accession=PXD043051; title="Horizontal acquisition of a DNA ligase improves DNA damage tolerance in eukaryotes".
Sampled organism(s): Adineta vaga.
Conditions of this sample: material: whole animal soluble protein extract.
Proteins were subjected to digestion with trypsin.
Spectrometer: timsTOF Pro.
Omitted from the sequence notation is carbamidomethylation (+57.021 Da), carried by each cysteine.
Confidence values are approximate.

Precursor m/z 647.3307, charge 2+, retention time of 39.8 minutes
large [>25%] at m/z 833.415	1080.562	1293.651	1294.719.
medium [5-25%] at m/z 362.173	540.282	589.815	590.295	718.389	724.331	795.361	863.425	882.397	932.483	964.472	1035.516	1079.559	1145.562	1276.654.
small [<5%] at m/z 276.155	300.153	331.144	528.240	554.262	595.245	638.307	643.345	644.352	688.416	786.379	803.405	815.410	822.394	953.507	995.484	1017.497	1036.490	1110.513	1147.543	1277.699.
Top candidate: DVFVDKWQEK (prob. 99%)
Mods: none; Formula: C60H88N14O18; Precursor error: +5.2 ppm; Explained intensity: 53%; Measured neutral mass: 1292.647 Da; Order not fixed by the main ion series: W7-Q8
Assignments:
precursor 1293.65
y6 833.42
y7 932.48
y8(2+) 540.28
y8 1079.56
y4 590.30
y5 718.39
y9(2+) 589.82
b3 362.17
y6-18 815.41
b9 1147.54
y2 276.16